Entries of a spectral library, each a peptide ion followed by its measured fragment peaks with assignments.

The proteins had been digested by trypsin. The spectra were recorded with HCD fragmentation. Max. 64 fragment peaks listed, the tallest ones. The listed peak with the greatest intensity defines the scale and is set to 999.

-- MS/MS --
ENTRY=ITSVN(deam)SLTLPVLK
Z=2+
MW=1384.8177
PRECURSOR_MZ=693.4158
m/z,Abundance,assignment
102.055,55,
110.072,152,
115.087,59,
116.071,57,
120.081,393,
127.087,104,
129.102,365,y1-H2O
130.086,141,y1-NH3
136.076,252,
141.102,98,
142.123,376,
145.097,50,
147.113,267,y1
152.107,78,
155.118,56,
157.133,55,
159.113,547,int(SV-CO)
161.092,87,int(TS-CO)
169.133,310,
171.076,164,int(TS-H2O)
173.092,63,
173.128,210,int(SL-CO)
175.119,261,
183.113,111,int(SL-H2O)
187.108,148,int(SV)
187.144,603,a2
189.087,152,int(TS)
197.128,905,b2-H2O
201.123,132,int(SL)
202.083,64,
203.067,61,int(N(deam)S)
211.144,67,int(LP)
215.139,359,b2
226.119,58,
242.186,103,y2-H2O
260.197,460,y2
266.150,379,
270.145,108,
284.160,603,b3-H2O
298.141,70,int(N(deam)SL-H2O)
302.134,64,int(SVN(deam))
302.171,100,b3
310.212,307,int(LPV)
316.152,53,int(N(deam)SL)
328.221,53,int(LTL)
359.263,53,y3
381.176,60,
399.186,167,
417.198,83,int(N(deam)SLT)
456.318,999,y4
467.297,64,
484.328,151,
512.271,100,
569.403,118,y5
597.407,70,
670.451,139,y6
698.459,151,
783.534,52,y7
811.545,74,
870.564,84,y8
898.570,102,
985.594,184,y9
1012.616,90,
1084.657,53,y10
Chance of being right: 99%